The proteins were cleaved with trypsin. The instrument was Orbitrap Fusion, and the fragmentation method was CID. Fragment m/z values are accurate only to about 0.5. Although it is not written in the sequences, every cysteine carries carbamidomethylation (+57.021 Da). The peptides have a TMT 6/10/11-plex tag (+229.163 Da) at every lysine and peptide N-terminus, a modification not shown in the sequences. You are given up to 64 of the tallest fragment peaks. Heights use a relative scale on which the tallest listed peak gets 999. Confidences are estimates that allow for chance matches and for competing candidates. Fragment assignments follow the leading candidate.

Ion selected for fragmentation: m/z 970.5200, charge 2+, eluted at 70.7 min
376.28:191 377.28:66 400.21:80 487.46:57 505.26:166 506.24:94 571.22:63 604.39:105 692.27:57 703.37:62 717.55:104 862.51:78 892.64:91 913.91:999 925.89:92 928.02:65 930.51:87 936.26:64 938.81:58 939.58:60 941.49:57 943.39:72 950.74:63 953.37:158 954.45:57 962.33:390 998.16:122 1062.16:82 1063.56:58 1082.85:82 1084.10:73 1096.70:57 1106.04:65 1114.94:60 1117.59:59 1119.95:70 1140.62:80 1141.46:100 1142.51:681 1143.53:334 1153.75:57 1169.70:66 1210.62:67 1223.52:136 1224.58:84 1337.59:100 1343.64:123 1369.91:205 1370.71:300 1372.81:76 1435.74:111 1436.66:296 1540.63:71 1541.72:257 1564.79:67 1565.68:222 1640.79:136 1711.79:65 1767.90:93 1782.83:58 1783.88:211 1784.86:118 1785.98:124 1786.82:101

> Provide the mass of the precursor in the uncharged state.
That works out to 1939.025 Da: (m/z − 1.00728) × 2.

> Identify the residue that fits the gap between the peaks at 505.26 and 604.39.
A gap of 99.13 fits valine (V), residue mass 99.07.

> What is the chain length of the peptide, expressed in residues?
The peptide is 13 residues long.

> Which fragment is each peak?
376.28 [y1 +K]; 505.26 [y2 +E]; 604.39 [y3 +V]; 717.55 [y4 +L]; 1369.91 [y9]; 1540.63 [y11 +GN]; 400.21 [b2 +AV]; 571.22 [b4 +GN]; 1223.52 [b9]; 1435.74 [b11 +LV]; 1564.79 [b12 +E]; 487.46 [y2-H2O]; 941.49 [y6-H2O]; 703.37 [a5]; 962.33 [precursor-NH3 2+]; 377.28 [y1 M+1]; 1224.58 [b9 M+1]

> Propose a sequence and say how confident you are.
AVGNCSYNQLVEK
Probability: 99%
Alternatives: n/a

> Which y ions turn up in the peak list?
y1, y2, y3, y4, y9 and y11.

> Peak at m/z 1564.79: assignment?
You are looking at b12 at m/z 1564.79, which corresponds to the first 12 residues (AVGNCSYNQLVE), charge 1+.